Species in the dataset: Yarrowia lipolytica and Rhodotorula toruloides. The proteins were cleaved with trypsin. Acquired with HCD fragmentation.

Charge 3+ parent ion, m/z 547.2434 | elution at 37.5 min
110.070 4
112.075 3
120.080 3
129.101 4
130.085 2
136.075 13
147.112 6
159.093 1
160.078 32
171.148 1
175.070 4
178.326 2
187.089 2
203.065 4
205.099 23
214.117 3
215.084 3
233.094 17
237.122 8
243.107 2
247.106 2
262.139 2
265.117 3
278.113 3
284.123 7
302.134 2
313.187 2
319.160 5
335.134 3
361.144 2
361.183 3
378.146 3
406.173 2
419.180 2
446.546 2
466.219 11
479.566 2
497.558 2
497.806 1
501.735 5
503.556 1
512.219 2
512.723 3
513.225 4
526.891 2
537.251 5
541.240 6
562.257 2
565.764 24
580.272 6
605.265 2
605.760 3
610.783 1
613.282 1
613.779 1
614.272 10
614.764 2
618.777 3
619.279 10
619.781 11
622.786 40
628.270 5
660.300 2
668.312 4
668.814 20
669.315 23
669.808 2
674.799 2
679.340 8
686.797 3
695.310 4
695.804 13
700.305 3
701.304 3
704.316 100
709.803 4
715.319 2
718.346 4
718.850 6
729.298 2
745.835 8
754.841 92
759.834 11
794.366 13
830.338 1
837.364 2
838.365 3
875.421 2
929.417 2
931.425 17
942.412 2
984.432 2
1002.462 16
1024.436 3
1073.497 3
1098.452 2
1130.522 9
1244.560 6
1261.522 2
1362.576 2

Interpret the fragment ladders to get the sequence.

Given a precursor m/z of 547.2434 and a charge of 3+, the neutral mass equals 1638.708 Da.

y series, reading in from the C-terminus, initial value water plus a proton (19.018):
y1 147.112: +128.094 = K
y2 262.139: +115.027 = D
y3 319.160: +57.021 = G
y5 580.272: +261.112 = tentatively F + N, order unknown
y6 679.340: +99.068 = V
y7 794.366: +115.026 = D
y8 931.425: +137.059 = H
y9 1002.462: +71.037 = A
y10 1073.497: +71.035 = A
y11 1130.522: +57.025 = G
y12 1244.560: +114.038 = N
From the final y ion to the full peptide (MH+): 395.16 = an unresolved gap

Sequence with mass gaps: <gap 395.16>NGAAHDV<gap 261.112>GDK.

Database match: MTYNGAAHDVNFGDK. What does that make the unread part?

Gap 395.16 -> MTY (395.151)
Gap 261.112 -> NF (261.111)
Total: 1638.710 Da calculated, 1638.708 Da from the precursor.

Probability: 0.99
Ion assignments:
imm H: 110.070
imm F: 120.080
y1-H2O+: 129.101
y1-NH3+: 130.085
imm Y: 136.075
y1+: 147.112
a2+: 205.099
VN internal: 214.117
b2-H2O+: 215.084
b2+: 233.094
TY-CO internal: 237.122
NGA internal: 243.107
TY-H2O internal: 247.106
y2+: 262.139
TY internal: 265.117
YN internal: 278.113
y3-NH3+: 302.134
y3+: 319.160
YNG internal: 335.134
b3-H2O+: 378.146
YNGA internal: 406.173
y8++: 466.219
y9++: 501.735
y10++: 537.251
parent-H2O+++: 541.240
y5-H2O+: 562.257
y11++: 565.764
y5+: 580.272
y12-H2O++: 613.779
y12-NH3++: 614.272
y12++: 622.786
y6+: 679.340
y13-H2O++: 695.310
y13-NH3++: 695.804
y13++: 704.316
y14-H2O++: 745.835
y14++: 754.841
y7+: 794.366
y8+: 931.425
y9+: 1002.462
y10+: 1073.497
y11+: 1130.522
y12+: 1244.560